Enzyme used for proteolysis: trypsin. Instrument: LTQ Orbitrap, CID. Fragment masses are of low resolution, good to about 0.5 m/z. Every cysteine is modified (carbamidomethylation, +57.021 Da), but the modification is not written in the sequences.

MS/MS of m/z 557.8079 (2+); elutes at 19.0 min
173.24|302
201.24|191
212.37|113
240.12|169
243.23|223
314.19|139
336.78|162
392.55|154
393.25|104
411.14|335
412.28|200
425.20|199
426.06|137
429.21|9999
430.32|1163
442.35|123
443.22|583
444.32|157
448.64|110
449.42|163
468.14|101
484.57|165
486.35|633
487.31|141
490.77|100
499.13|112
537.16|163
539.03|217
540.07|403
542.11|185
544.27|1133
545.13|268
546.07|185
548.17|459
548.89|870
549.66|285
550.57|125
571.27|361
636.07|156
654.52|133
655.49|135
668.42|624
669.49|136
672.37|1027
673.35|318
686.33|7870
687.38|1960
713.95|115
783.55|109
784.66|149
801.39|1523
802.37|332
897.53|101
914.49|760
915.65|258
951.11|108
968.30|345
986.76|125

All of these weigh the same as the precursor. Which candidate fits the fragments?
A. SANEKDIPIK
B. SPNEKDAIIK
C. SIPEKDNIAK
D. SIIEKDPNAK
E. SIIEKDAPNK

D, sequence SIIEKDPNAK. Matched ions (b and y): 3 for A, 4 for B, 8 for C, 17 for D and 13 for E.

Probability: 0.99
What each peak is: y4 429.21 | y5 544.27 | y6 672.37 | y7 801.39 | y8 914.49 | b4 443.22 | b5 571.27 | b6 686.33 | y4-H2O 411.14 | b6-H2O 668.42 | a2 173.24 | precursor-H2O++ 548.89 | y4 M+1 430.32 | b4 M+1 444.32 | y5 M+1 545.13 | b6-H2O M+1 669.49 | y6 M+1 673.35 | b6 M+1 687.38 | y7 M+1 802.37 | y8 M+1 915.65